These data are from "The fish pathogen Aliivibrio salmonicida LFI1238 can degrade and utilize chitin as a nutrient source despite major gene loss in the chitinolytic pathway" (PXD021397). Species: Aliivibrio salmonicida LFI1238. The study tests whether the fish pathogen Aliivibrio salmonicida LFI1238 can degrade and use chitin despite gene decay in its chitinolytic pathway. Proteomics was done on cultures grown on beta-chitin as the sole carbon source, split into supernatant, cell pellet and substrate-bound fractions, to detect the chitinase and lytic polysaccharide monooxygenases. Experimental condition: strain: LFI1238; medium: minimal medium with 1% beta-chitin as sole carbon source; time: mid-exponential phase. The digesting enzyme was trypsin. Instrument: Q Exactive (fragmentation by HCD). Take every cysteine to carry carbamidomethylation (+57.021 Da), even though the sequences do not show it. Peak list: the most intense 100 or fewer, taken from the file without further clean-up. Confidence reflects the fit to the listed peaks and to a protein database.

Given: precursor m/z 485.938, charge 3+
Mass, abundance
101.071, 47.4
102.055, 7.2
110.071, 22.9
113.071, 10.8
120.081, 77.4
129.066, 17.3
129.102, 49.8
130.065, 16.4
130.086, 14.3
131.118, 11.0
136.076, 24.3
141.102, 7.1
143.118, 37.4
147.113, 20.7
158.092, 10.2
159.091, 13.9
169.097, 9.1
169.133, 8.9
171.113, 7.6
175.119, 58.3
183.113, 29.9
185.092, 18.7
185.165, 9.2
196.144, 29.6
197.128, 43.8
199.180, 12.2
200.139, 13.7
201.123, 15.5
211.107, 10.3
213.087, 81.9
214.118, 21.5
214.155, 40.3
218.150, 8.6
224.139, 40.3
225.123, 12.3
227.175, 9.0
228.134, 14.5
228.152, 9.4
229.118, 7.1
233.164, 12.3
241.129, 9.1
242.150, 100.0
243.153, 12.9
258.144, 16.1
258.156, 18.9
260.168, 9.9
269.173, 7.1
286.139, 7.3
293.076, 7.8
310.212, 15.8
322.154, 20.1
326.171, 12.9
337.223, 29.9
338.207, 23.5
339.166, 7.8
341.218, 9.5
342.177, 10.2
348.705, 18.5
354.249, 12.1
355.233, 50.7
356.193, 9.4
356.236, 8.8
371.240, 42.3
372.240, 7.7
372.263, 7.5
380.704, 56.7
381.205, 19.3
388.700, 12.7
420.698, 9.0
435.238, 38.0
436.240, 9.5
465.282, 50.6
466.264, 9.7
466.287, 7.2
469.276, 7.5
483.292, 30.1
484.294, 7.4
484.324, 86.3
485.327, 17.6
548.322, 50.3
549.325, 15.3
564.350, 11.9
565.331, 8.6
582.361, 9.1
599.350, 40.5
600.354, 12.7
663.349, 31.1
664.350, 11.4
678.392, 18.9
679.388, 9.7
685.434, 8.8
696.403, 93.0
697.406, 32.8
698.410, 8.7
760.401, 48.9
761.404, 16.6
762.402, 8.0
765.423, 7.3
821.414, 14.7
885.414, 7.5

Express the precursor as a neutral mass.
Neutral mass: 1454.792 Da; formula: (m/z − 1.00728) × 3.

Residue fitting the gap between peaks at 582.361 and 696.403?
The peaks are 114.042 apart, matching asparagine (N) with residue mass 114.043.

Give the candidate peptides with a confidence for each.
QLIQVNPDILM[+15.9949]R
Est. probability: 99%

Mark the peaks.
242.150 -> b2; 696.403 -> b6; 484.324 -> y4-CH4SO; 213.087 -> int(PD); 175.119 -> y1; 380.704 -> y6^2+; 355.233 -> b3; 465.282 -> b4-H2O; 548.322 -> y4; 760.401 -> y6; 101.071 -> a1; 371.240 -> y3-CH4SO; 599.350 -> y5-CH4SO; 214.155 -> a2; 224.139 -> b2-H2O; 435.238 -> y3; 697.406 -> b6 isotope; 663.349 -> y5; 483.292 -> b4; 337.223 -> b3-H2O; 338.207 -> b3-NH3; 214.118 -> int(VN); 322.154 -> y2; 381.205 -> y6^2+ isotope; 258.156 -> y2-CH4SO; 678.392 -> b6-H2O; 185.092 -> int(PD-CO); 348.705 -> y6-CH4SO^2+; 485.327 -> y4-CH4SO isotope; 761.404 -> y6 isotope; 201.123 -> int(DI-CO); 549.325 -> y4 isotope; 228.134 -> int(QV); 200.139 -> int(QV-CO); 243.153 -> b2 isotope; 326.171 -> int(PDI); 600.354 -> y5-CH4SO isotope; 225.123 -> b2-NH3; 199.180 -> int(LI-CO); 564.350 -> b5-H2O; 664.350 -> y5 isotope; 342.177 -> int(QVN); 158.092 -> y1-NH3; 466.264 -> b4-NH3; 341.218 -> int(IQV); 436.240 -> y3 isotope; 582.361 -> b5; 227.175 -> int(LI); 356.236 -> b3 isotope; 698.410 -> b6 2nd isotope; 565.331 -> b5-NH3; 762.402 -> y6 2nd isotope; 372.240 -> y3-CH4SO isotope; 484.294 -> b4 isotope; 466.287 -> b4-H2O isotope; 229.118 -> int(DI)

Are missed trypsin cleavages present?
None present.

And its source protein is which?
Cyclic AMP receptor protein (crp, B6EML7), residues 105 to 116.